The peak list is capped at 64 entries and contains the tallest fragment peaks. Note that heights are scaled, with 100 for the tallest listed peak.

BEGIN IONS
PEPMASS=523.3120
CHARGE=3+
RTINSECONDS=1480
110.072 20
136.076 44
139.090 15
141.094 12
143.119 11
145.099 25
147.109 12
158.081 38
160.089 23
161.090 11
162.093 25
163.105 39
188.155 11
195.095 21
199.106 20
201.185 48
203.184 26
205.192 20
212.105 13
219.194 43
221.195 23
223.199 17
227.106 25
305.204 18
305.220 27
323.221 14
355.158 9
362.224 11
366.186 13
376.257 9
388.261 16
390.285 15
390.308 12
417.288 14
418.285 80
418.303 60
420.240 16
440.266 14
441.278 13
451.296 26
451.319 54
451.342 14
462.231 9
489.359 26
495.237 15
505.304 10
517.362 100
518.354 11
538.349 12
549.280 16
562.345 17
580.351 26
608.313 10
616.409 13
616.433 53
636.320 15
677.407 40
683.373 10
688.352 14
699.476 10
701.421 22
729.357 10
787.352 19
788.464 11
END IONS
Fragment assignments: 451.319 [y1 +K(itraq8)] | 580.351 [y2 +E] | 677.407 [y3 +P] | 418.303 [b1 +(itraq8)-L] | 517.362 [b2 +V] | 616.433 [b3 +V] | 562.345 [y2-18] | 390.308 [a1] | 355.158 [internal QPE]
Potential peptides:
1. (itraq8)-LVVM(ox)QPEK(itraq8)	high
Modified residues: an iTRAQ 8-plex tag on the N-terminus, oxidation on M4 and an iTRAQ 8-plex tag on K8 | Precursor mass error: -7.8 ppm | Explained intensity: 26% | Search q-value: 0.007 | From protein: Protein disulfide-isomerase (PDIA4, A0ABI8A4T8) | Location: 505-512 | Measured neutral mass: 1566.914 Da | Order not shown by the fragments: M4-Q5

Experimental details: Source organism: Felis catus. The sample: time: 7 days post-infection. Protease for the digest: trypsin. MS used: TripleTOF 5600.